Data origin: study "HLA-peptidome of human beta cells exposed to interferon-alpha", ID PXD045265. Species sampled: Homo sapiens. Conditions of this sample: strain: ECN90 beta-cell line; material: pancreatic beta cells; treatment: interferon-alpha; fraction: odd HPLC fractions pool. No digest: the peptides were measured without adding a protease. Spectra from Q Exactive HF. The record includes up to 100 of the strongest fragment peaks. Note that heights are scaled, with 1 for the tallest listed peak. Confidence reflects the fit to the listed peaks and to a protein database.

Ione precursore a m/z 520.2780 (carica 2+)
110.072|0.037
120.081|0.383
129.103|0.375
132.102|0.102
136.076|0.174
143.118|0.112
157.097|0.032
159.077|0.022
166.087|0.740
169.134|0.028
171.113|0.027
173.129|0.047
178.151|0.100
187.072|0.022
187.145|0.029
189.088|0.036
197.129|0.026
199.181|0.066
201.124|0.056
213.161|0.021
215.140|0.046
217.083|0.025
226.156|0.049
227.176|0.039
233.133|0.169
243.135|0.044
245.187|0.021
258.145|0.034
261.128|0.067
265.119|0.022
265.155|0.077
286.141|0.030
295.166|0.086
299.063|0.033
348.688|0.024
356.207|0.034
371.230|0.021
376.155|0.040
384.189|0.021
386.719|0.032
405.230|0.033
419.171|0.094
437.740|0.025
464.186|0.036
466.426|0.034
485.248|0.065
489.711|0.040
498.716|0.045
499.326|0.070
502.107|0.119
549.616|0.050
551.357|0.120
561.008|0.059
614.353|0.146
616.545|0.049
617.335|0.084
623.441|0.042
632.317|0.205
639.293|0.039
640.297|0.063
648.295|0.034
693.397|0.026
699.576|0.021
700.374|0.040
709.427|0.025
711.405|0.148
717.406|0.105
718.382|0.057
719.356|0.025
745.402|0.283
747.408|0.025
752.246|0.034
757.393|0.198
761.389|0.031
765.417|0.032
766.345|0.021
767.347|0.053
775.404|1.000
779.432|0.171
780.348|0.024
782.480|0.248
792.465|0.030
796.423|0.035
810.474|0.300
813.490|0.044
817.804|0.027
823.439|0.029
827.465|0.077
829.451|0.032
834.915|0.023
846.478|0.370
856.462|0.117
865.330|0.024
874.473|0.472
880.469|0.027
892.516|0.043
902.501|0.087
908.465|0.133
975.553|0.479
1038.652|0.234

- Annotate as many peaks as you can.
  166.087 y1
265.155 y2
779.432 y7
892.516 y8
261.128 b2
376.155 b3
617.335 b5
718.382 b6
775.404 b7
874.473 b8
437.740 b8++
197.129 b2-CH4SO
700.374 b6-H2O
711.405 b7-CH4SO
757.393 b7-H2O
810.474 b8-CH4SO
856.462 b8-H2O
233.133 a2
747.408 a7
846.478 a8
258.145 internal TGV
371.230 internal LTGV
120.081 imm. F

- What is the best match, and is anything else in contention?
  M[+15.9949]LDKLTGVF
Confidence: confident

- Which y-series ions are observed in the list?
  y1, y2, y7 and y8.

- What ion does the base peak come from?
  The identity of the m/z 775.404 peak is b7: the first 7 residues (MLDKLTG), charge 1+.

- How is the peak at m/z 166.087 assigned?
  m/z 166.087 = y1; the last residue (F), charge 1+.